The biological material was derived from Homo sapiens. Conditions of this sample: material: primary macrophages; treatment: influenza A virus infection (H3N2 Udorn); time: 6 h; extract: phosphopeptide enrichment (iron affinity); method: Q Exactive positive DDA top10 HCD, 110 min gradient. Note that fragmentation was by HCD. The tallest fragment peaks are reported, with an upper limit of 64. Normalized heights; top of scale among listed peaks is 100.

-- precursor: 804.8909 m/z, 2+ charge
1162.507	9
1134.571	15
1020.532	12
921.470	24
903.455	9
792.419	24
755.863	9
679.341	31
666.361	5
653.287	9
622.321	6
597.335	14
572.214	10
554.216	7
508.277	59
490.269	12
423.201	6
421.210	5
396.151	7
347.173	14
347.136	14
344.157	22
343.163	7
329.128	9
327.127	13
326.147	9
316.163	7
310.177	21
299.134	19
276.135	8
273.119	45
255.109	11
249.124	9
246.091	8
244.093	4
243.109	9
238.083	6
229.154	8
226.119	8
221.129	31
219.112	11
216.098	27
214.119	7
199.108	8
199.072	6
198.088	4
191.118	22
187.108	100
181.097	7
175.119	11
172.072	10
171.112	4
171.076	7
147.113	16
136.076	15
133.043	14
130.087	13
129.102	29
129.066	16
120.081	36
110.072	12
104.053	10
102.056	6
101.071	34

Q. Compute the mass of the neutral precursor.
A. Neutral mass = 2 × (m/z − 1.00728) = 1607.767 Da.

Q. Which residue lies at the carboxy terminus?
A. K = lysine.

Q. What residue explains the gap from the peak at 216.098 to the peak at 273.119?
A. The gap is 57.021, which matches glycine (G), residue mass 57.021.

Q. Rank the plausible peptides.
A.
* TNGAMNVEIGNPTYK [99%]

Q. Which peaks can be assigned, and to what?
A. 101.071 int(GA-CO) | 102.056 imm(E) | 104.053 imm(M) | 129.066 int(GA) | 129.102 y1-H2O | 130.087 y1-NH3 | 136.076 imm(Y) | 147.113 y1 | 171.112 int(IG) | 172.072 int(NG) | 181.097 int(PT-H2O) | 198.088 b2-H2O | 199.072 b2-NH3 | 199.108 int(PT) | 214.119 int(NV) | 216.098 b2 | 243.109 int(NGA) | 246.091 int(MN) | 255.109 b3-H2O | 273.119 b3 | 310.177 y2 | 316.163 a4 | 326.147 b4-H2O | 327.127 b4-NH3 | 343.163 int(NVE) | 344.157 b4 | 490.269 y4-H2O | 508.277 y4 | 572.214 b6-NH3 | 622.321 y5 | 679.341 y6 | 792.419 y7 | 903.455 y8-H2O | 921.470 y8 | 1020.532 y9 | 1134.571 y10

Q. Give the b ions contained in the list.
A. b2, b3 and b4.

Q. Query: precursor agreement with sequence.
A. Theoretical m/z = 804.8880, thus error = +3.7 ppm.

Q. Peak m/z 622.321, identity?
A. That peak, m/z 622.321, is y5: the last 5 residues (NPTYK), charge 1+.

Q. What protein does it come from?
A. Prolow-density lipoprotein receptor-related protein 1 (LRP1, Q07954), residues 4460 to 4474.